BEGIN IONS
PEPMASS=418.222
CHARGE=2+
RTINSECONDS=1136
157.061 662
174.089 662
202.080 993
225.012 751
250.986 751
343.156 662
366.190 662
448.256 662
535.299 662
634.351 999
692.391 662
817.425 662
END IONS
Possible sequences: {"SNVSMLGK": "very likely, 90%"}
PTMs: none; Molecular formula: C34H62N10O12S; Intensity explained: 53%; Cleavages seen: 3 of 7; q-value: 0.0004; From protein: Phosphoenolpyruvate carboxylase (ppc, Q8X743); Position in protein: 10-17; Species: Escherichia coli
What each peak is: 174.089 is a2, 202.080 is b2, 366.190 is y7-NH3^2, 448.256 is y4, 535.299 is y5, 634.351 is y6

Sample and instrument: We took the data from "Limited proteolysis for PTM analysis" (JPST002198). Enzyme used for proteolysis: trypsin. The mass spectrometer used for acquisition was TripleTOF 5600.